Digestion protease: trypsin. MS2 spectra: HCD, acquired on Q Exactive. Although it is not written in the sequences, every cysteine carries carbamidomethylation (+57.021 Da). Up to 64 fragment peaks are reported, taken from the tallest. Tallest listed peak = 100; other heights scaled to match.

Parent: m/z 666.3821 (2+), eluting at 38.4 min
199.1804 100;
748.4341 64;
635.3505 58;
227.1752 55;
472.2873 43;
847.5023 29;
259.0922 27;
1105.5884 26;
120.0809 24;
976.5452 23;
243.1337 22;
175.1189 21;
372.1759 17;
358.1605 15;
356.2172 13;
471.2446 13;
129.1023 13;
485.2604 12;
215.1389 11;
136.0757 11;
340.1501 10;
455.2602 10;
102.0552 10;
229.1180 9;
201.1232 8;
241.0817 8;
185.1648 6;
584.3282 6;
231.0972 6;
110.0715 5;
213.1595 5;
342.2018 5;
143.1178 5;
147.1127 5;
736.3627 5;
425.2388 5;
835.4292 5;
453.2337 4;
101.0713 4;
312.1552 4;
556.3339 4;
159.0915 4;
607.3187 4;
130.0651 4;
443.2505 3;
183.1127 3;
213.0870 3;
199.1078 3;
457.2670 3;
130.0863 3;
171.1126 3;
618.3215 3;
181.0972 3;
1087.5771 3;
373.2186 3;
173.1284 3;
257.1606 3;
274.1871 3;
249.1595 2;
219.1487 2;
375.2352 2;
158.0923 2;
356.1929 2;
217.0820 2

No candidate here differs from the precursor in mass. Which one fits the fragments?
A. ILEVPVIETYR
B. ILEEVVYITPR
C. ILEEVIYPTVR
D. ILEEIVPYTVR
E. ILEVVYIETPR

C, i.e. ILEEVIYPTVR. Series b and y, matched ions: 5 for A, 10 for B, 13 for C, 10 for D and 6 for E.

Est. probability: 99%
Interpreted peaks:
y1+ 175.1189
y2+ 274.1871
y3+ 375.2352
y4+ 472.2873
y5+ 635.3505
y6+ 748.4341
y7+ 847.5023
y8+ 976.5452
y9+ 1105.5884
b2+ 227.1752
b3+ 356.2172
b4+ 485.2604
b5+ 584.3282
y1-NH3+ 158.0923
y2-NH3+ 257.1606
y4-NH3+ 455.2602
y5-NH3+ 618.3215
y9-H2O+ 1087.5771
a2+ 199.1804
a4+ 457.2670
a5+ 556.3339
int(PT-CO) 171.1126
int(TV-CO) 173.1284
int(PT-H2O) 181.0972
int(TV-H2O) 183.1127
int(VI-CO) 185.1648
int(PT) 199.1078
int(TV) 201.1232
int(VI) 213.1595
int(LE-CO) 215.1389
int(EV) 229.1180
int(EE-CO) 231.0972
int(EE-H2O) 241.0817
int(LE) 243.1337
int(EE) 259.0922
int(EEV-H2O) 340.1501
int(EVI) 342.2018
int(EEV) 358.1605
int(LEE) 372.1759
int(LEEV) 471.2446
E immonium 102.0552
Y immonium 136.0757